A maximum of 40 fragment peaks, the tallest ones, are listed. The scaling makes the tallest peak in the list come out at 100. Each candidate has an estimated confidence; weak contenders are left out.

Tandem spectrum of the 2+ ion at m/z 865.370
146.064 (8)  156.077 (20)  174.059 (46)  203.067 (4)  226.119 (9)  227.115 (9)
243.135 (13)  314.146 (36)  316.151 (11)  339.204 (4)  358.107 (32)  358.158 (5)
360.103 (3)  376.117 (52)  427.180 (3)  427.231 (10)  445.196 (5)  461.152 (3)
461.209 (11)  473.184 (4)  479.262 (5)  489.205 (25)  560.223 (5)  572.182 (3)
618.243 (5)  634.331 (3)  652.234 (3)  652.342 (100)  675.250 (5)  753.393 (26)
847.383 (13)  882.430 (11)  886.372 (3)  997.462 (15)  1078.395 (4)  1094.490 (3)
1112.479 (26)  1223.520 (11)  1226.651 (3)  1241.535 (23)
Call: (+42.01)-MSDLEDDETPQLSAH 90%
Elemental formula: C70H108N18O31S | Calculated monoisotopic mass: 1728.7149 Da | Share of listed intensity explained: 91% | Source protein: EEF1A lysine methyltransferase 1 (EEF1AKMT1, Q8WVE0) | Residues: 1-15 | Organism: Homo sapiens
Marked peaks:
  652.342 y6
  376.117 b3
  174.059 b1
  314.146 y3
  358.107 b3-H2O
  1112.479 y10
  753.393 y7
  489.205 b4
  1241.535 y11
  156.077 y1
  997.462 y9
  243.135 int(LE)
  882.430 y8
  316.151 int(SDL)
  461.209 a4
  1223.520 y11-H2O
  427.231 y4
  227.115 y2
  226.119 int(PQ)
  146.064 a1
  618.243 b5
  445.196 int(SDLE)
  339.204 int(PQL)
  1078.395 b9
  203.067 int(SD)
  461.152 int(DDET)
  634.331 y6-H2O
  1094.490 y10-H2O
  360.103 int(EDD)

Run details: Sample from Homo sapiens. For these spectra the fragmentation method was HCD.